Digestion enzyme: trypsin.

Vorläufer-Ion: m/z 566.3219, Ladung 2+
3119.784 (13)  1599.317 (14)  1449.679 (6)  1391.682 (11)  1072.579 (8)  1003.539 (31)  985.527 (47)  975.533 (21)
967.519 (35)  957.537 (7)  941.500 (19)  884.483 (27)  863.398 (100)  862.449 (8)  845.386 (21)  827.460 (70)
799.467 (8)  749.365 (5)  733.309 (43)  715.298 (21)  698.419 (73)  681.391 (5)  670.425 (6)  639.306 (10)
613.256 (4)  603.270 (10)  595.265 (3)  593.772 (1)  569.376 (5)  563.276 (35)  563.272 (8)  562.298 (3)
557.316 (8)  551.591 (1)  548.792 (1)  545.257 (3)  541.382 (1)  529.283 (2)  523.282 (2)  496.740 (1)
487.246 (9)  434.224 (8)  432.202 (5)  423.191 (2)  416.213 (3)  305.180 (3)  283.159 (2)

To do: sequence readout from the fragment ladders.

The precursor is at m/z 566.3219, its charge is 2+, and its neutral mass is 1130.629 Da.

y series | from C-terminus | start H2O + H+ (19.018):
y(n) 305.180: +286.162 = a gap, left open
y(n) 434.224: +129.044 = E
y(n) 749.365: +315.141 = a gap, perhaps E + W
y(n) 862.449: +113.084 = L/I
y(n) 975.533: +113.084 = L/I
MH+ exceeds the last y ion by 156.10, corresponding to R

b ladder as read from the N-terminus, with a proton (1.007) as the base:
b(n) 569.376: +568.369 = a gap, left open
b(n) 698.419: +129.043 = E
b(n) 827.460: +129.041 = E
b(n) 884.483: +57.023 = G
b(n) 985.527: +101.044 = T
From the last b ion up to MH+ less water: 128.10 = K

Between the cleavages of b 569.376 and y 749.365, by the precursor mass: 186.10 = a gap, perhaps W, or S + V

What the steps support is RLL(186.10 Da)EEGTK; they leave the rest open. L = Leu or Ile.

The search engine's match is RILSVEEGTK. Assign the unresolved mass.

SV weighs 186.100, for the gap of 186.10.
The whole peptide comes to 1130.630 Da, against 1130.629 measured.

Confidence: 99%
Identified fragments: 305.180 [y3+] | 416.213 [y4-H2O+] | 434.224 [y4+] | 541.382 [a5+] | 545.257 [y5-H2O+] | 557.316 [precursor-H2O++] | 569.376 [b5+] | 670.425 [a6+] | 681.391 [b6-NH3+] | 698.419 [b6+] | 749.365 [y7+] | 799.467 [a7+] | 827.460 [b7+] | 862.449 [y8+] | 884.483 [b8+] | 957.537 [a9+] | 967.519 [b9-H2O+] | 975.533 [y9+] | 985.527 [b9+]